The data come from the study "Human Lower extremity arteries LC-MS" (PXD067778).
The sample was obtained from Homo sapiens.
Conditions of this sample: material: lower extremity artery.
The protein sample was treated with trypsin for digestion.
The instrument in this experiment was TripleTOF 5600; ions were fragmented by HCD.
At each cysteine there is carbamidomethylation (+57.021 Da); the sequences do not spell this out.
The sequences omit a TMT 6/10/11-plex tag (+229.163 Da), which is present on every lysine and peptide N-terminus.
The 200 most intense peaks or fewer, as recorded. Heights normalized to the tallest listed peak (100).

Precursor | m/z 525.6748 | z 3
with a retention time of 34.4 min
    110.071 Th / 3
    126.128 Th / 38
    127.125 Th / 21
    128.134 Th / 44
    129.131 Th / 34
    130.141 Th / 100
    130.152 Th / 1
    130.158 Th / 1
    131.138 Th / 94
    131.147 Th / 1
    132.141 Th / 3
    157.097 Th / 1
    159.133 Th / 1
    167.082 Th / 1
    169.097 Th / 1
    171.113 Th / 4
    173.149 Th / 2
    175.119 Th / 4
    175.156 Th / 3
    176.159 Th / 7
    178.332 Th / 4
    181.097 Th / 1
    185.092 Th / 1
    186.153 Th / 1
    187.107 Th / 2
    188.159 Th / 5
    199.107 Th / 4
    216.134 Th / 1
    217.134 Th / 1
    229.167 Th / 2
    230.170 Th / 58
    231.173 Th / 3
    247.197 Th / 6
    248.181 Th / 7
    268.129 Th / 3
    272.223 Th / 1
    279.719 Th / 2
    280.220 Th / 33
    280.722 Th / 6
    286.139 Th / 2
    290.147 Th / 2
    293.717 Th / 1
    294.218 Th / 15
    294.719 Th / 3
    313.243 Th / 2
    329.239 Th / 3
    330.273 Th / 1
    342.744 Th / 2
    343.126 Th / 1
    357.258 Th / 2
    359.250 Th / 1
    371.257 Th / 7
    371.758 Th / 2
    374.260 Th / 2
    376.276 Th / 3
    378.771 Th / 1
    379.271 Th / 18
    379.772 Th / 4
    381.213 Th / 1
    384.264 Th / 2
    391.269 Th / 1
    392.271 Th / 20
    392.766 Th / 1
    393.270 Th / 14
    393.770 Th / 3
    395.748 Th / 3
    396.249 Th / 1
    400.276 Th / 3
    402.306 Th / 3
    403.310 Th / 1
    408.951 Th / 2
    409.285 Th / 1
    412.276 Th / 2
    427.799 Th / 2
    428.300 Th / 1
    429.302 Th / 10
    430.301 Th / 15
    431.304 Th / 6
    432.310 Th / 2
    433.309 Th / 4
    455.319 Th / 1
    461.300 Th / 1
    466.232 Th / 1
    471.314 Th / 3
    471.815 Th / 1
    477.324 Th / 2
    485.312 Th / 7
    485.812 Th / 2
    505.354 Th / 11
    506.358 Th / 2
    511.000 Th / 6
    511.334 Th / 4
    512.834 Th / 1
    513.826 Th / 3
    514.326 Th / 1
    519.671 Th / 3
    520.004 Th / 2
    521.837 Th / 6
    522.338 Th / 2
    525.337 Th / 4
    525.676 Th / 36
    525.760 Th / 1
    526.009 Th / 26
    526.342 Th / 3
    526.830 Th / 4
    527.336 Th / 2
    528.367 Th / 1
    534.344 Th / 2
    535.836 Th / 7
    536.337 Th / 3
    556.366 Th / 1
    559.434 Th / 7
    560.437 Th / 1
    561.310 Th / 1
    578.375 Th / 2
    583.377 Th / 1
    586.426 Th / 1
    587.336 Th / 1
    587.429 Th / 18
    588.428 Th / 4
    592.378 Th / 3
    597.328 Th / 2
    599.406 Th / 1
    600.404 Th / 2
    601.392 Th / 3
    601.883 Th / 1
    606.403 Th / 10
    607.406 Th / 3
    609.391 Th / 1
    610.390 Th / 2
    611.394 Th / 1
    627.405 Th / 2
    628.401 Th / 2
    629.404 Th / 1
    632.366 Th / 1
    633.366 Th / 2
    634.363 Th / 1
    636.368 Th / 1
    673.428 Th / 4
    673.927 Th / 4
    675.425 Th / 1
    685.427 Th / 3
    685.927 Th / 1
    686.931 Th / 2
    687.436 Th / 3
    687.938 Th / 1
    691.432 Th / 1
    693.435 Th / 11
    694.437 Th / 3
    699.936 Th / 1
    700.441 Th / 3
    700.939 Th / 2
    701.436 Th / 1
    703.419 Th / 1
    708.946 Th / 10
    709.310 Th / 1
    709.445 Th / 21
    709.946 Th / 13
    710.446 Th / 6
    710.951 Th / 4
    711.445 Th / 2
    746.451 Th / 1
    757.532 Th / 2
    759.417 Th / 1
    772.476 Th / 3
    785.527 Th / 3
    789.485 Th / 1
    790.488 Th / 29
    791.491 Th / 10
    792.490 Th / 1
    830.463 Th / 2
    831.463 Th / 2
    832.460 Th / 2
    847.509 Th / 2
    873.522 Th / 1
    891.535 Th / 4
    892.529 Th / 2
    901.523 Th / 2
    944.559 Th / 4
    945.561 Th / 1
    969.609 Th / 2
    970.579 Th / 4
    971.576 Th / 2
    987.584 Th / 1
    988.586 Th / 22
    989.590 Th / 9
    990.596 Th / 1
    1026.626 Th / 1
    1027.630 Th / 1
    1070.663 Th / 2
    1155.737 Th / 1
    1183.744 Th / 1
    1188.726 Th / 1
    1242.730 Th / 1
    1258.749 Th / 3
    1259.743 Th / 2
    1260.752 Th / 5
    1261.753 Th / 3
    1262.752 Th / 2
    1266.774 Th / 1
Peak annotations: no ion series assigned
Assignment: no peptide assigned